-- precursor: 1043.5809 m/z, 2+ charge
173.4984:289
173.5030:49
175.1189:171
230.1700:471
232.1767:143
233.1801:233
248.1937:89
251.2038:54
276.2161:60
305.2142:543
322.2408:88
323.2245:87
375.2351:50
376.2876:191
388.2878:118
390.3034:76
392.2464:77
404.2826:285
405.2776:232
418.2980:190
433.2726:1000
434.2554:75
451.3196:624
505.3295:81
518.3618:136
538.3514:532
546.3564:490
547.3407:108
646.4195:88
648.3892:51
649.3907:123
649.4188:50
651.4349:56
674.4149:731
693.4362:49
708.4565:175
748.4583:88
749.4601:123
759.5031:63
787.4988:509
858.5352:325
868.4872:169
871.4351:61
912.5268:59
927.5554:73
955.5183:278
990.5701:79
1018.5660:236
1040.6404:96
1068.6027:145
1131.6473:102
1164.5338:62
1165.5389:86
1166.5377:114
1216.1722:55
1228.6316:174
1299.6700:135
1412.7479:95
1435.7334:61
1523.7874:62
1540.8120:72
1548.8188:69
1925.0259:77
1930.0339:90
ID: (tmtpro)-QIQLAC(cam)LSC(cam)GLSK(tmtpro) (confidence 99%)
Mods: a TMTpro tag on the N-terminus, carbamidomethylation on C6, carbamidomethylation on C9 and a TMTpro tag on K13
Molecular formula: C77[13C]14H158N20[15N]4O26S2
Bonds covered: 12 of 12
Observed mass: 2085.147 Da
Stretches of unproven order: none
Marked peaks:
  451.3196 y1+ +K(tmtpro)
  538.3514 y2+ +S
  651.4349 y3+ +L
  708.4565 y4+ +G
  868.4872 y5+ +C(cam)
  955.5183 y6+ +S
  1068.6027 y7+ +L
  1228.6316 y8+ +C(cam)
  1299.6700 y9+ +A
  1412.7479 y10+ +L
  1540.8120 y11+ +Q
  433.2726 b1+ +(tmtpro)-Q
  546.3564 b2+ +I
  674.4149 b3+ +Q
  787.4988 b4+ +L
  858.5352 b5+ +A
  1018.5660 b6+ +C(cam)
  1131.6473 b7+ +L
  1435.7334 b10+ +SC(cam)G
  1548.8188 b11+ +L
  1523.7874 y11-NH3+
  405.2776 a1+
  518.3618 a2+
  646.4195 a3+
  759.5031 a4+
  990.5701 a6+
  305.2142 cleaved tag

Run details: Species: Rattus norvegicus. Experimental condition: material: whole brain. Proteins were subjected to digestion with trypsin. Which instrument and fragmentation? Orbitrap Fusion and HCD.